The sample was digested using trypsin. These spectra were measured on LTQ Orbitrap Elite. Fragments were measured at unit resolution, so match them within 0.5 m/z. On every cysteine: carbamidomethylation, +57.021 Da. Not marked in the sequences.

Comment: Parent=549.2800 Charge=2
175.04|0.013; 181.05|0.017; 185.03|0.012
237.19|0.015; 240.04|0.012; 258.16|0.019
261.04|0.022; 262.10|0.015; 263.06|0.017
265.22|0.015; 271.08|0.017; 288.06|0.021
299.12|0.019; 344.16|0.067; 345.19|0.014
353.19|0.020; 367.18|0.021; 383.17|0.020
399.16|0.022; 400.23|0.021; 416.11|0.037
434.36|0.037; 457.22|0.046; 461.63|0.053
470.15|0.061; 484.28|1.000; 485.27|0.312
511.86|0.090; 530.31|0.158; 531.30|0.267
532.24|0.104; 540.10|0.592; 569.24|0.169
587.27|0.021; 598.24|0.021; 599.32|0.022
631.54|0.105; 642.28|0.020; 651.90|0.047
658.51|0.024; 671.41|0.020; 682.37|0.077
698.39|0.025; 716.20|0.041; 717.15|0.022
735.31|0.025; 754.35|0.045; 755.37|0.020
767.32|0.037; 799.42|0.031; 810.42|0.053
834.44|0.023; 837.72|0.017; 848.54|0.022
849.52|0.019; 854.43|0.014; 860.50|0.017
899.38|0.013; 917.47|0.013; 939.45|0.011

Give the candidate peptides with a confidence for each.
#1 SAEQISDSVR[Label:13C(6)] [0.99]

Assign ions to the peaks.
m/z 288.06: b3
m/z 367.18: y3
m/z 399.16: b4-NH3
m/z 416.11: b4
m/z 540.10: parent-H2O^2
m/z 569.24: y5
m/z 598.24: b6-H2O
m/z 599.32: b6-NH3
m/z 682.37: y6
m/z 810.42: y7

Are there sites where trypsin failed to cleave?
Count: 0.